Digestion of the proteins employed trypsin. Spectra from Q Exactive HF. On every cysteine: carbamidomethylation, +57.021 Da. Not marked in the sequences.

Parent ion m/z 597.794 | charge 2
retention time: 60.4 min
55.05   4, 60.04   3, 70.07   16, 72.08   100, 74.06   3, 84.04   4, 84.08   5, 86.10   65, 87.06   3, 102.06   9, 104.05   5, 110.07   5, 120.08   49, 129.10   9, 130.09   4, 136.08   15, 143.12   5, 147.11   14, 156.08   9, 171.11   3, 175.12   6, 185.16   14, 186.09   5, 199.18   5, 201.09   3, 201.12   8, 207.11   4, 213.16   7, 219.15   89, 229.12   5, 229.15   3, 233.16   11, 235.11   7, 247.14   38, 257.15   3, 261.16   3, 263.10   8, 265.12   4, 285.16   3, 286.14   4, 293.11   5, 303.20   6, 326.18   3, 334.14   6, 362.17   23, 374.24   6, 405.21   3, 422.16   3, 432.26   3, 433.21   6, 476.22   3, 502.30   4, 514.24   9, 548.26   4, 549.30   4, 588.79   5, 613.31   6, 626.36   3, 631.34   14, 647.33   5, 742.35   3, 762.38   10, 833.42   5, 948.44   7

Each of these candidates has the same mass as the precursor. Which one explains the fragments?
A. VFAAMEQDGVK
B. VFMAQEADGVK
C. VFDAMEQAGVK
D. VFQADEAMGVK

C

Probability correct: 99%
Ions assigned: imm V (72.08); a2 (219.15); imm F (120.08); b2 (247.14); b3 (362.17); y6 (631.34); y1 (147.11); y7 (762.38); y1-H2O (129.10); imm E (102.06); int FD (263.10); int FD-CO (235.11); y9 (948.44); y3 (303.20); b4 (433.21); int FDA (334.14); y4 (374.24); imm K-NH3 (84.08); y8 (833.42); prec-H2O++ (588.79); imm M (104.05); y5 (502.30); y1-NH3 (130.09); imm E-H2O (84.04); y10++ (548.26); y2-NH3 (229.15); a4 (405.21)